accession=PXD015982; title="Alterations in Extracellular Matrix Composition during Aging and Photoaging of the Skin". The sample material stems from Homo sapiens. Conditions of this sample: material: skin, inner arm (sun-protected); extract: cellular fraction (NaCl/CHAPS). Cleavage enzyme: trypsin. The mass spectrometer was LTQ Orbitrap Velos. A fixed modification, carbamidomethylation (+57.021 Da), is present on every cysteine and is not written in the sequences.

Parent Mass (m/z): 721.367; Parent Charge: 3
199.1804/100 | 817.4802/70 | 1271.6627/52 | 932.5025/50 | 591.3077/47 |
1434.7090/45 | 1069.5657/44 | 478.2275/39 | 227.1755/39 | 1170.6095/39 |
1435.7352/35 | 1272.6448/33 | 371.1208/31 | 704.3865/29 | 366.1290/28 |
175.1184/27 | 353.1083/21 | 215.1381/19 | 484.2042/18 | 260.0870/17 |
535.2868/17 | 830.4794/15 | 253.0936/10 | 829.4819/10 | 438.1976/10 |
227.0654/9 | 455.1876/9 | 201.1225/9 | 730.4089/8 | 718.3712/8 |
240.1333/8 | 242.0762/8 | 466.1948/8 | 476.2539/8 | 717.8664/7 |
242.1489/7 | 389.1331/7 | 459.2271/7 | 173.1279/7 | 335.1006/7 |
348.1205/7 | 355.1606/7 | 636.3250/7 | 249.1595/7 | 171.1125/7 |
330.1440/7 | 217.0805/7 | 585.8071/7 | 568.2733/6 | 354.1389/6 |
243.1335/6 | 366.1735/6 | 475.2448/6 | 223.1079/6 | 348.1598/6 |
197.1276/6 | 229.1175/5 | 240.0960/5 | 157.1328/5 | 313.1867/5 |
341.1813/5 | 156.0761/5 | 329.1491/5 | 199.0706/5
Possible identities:
1) ILEDGSIYTTHDLILSSER, 0.90
Modifications: none
Explained intensity: 67%
Cleavages seen: 11 of 18
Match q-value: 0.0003
Protein's organism: Homo sapiens
Order taken from the database: E3-I7, S16-E18
Fragment assignments:
| m/z | ion |
|---|---|
| 199.1804 | a2 |
| 817.4802 | y7 |
| 1271.6627 | y11 |
| 932.5025 | y8 |
| 591.3077 | y5 |
| 1434.7090 | y12 |
| 1069.5657 | y9 |
| 478.2275 | y4 |
| 227.1755 | b2 |
| 1170.6095 | y10 |
| 704.3865 | y6 |
| 175.1184 | y1 |
| 215.1381 | internal-LE-CO |
| 260.0870 | internal-DGS |
| 535.2868 | y9²⁺ |
| 253.0936 | internal-HD |
| 455.1876 | internal-TTHD |
| 201.1225 | internal-SI |
| 718.3712 | y12²⁺ 13C |
| 242.0762 | internal-DGS-H2O |
| 717.8664 | y12²⁺ |
| 173.1279 | internal-SI-CO |
| 636.3250 | y11²⁺ |
| 217.0805 | internal-SE |
| 585.8071 | y10²⁺ |
| 354.1389 | internal-THD |
| 243.1335 | internal-LE |
| 366.1735 | internal-HDL |
| 229.1175 | internal-DL |
| 199.0706 | internal-SE-H2O |